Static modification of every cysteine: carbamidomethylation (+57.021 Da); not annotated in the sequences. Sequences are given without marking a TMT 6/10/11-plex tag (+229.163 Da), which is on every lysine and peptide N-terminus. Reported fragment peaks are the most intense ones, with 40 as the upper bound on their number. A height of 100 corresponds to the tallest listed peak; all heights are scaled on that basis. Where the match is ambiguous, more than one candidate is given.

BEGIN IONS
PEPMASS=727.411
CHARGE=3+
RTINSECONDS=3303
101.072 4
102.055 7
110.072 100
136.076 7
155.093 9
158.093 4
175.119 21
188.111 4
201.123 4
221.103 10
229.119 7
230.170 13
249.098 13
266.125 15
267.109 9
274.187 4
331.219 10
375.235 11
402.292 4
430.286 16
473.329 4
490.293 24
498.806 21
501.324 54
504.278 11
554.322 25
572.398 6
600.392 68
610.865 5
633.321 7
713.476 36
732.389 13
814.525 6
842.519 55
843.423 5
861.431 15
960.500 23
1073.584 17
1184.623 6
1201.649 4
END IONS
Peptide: TVAVLEHQLVEVEETVR - confident, 99%
Formula: C93[13C]4H163N24[15N]O31; Calculated mass: 2179.2051 Da; Matched intensity: 93%; Backbone bonds with an ion: 16 of 16; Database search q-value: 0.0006; Protein: Tripartite motif-containing protein 72 (Trim72, Q1XH17); Protein positions: 150-166; Neutral mass: 2179.211 Da; Residues the ladder does not order: none
Fragment ions: 110.072 immonium H; 600.392 b4; 842.519 b6; 501.324 b3; 713.476 b5; 554.322 b8^2; 490.293 b7^2; 960.500 y8; 175.119 y1; 1073.584 y9; 430.286 b2; 266.125 internal-HQ; 861.431 y7; 732.389 y6; 249.098 internal-EH-H2O; 230.170 cleaved tag; 375.235 y3; 504.278 y4; 331.219 b1; 267.109 internal-EH; 633.321 y5; 102.055 immonium E; 229.119 internal-VE; 572.398 a4; 1184.623 y10-NH3; 814.525 a6; 610.865 b9^2; 843.423 y7-H2O; 158.093 y1-NH3; 473.329 a3; 101.072 immonium Q; 201.123 internal-TV; 1201.649 y10; 274.187 y2; 402.292 a2

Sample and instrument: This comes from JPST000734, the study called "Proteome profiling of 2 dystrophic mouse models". Organism of origin: Mus musculus. Conditions of this sample: strain: C57BL/6 background; material: tibialis anterior muscle; health: mixed: healthy and Duchenne muscular dystrophy models; time: 80 weeks of age; multiplexed genotypes: wild type, mdx, mdx52 (3 mice each); fraction: IEF fraction 49. Digestion was done with trypsin. Fragment spectra were generated by HCD and measured on Q Exactive.